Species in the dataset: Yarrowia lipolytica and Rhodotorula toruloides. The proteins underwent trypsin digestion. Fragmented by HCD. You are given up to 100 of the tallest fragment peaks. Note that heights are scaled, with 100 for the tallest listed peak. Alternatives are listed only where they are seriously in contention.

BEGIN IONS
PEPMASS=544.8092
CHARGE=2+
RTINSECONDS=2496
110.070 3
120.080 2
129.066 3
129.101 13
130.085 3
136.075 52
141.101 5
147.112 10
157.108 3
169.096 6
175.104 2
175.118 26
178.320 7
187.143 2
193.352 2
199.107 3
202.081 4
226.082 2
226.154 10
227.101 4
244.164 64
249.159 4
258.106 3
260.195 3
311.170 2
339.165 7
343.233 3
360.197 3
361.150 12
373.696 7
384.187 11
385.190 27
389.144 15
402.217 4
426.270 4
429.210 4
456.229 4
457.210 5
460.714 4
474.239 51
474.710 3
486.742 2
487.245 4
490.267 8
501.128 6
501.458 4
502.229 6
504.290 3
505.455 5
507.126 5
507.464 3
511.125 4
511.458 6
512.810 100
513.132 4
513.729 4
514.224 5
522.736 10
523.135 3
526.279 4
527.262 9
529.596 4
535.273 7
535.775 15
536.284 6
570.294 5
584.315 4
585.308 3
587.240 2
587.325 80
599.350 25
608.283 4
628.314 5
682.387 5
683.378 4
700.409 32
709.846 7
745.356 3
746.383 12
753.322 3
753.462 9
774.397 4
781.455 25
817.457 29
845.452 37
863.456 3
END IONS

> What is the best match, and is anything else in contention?
RTLIDM[+15.9949]VPK
Estimated probability: 0.95

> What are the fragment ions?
{"prec-CH4SO 2+": 512.810, "y2": 244.164, "b7": 845.452, "a7": 817.457, "b5": 599.350, "b7-CH4SO": 781.455, "y1-H2O": 129.101, "b6": 746.383, "y2-H2O": 226.154, "y1": 147.112, "y4": 490.267, "b6 2+": 373.696, "b6-CH4SO": 682.387, "y4-CH4SO": 426.270, "y3": 343.233, "y1-NH3": 130.085}

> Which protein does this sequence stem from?
Vacuolar protein sorting-associated protein 1 (RHTO0S_07e05116g, A0A061AYZ0, Rhodotorula toruloides), residues 631 to 639 (other genes whose proteins hold it: 2).

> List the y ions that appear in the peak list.
y1, y2, y3 and y4.